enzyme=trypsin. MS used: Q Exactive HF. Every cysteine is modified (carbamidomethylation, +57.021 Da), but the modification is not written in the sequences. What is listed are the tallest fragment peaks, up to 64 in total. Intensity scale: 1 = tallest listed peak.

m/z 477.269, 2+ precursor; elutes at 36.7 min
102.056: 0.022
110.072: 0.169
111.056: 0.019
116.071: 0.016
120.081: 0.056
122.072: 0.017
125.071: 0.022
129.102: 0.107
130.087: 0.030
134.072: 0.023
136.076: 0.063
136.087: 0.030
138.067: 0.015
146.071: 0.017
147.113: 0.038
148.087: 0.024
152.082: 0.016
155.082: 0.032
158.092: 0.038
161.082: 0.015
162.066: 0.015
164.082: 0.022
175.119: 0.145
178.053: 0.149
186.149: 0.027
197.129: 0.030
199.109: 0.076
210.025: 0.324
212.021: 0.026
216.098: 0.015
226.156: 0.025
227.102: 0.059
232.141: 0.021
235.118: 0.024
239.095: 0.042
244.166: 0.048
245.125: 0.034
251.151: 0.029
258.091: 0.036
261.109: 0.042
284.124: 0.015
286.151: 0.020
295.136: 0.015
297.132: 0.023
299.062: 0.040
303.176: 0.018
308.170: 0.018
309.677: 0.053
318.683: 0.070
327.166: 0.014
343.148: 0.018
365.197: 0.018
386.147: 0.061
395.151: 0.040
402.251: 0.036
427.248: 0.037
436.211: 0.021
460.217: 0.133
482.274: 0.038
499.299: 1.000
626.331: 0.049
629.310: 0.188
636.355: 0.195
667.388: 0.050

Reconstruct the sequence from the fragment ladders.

The precursor ion (m/z 477.269, charge 2+) has a neutral mass of 952.523 Da.

The y series goes from the C-terminus, and its starting value is water plus a proton (19.018):
y1 175.119: +156.101 = R
y2 232.141: +57.022 = G
y3 303.176: +71.035 = A
y4 402.251: +99.075 = V
y5 499.299: +97.048 = P
y6 636.355: +137.056 = H
The gap from the last y ion to the whole peptide (MH+) is 317.18, which corresponds to a gap of unknown composition

Result: [317.18]HPVAGR, incomplete where a mass is shown.

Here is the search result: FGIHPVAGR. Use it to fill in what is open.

Gap 317.18 -> FGI (317.174)
The peptide's calculated mass is 952.524 Da.

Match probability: 99%
Peaks accounted for: 499.299 [y5] | 636.355 [y6] | 110.072 [immonium H] | 175.119 [y1] | 318.683 [y6(2+)] | 120.081 [immonium F] | 158.092 [y1-NH3] | 482.274 [y5-NH3] | 402.251 [y4] | 197.129 [int(PV)] | 251.151 [int(IH)] | 235.118 [int(HP)] | 232.141 [y2] | 286.151 [y3-NH3] | 303.176 [y3] | 308.170 [int(GIH)]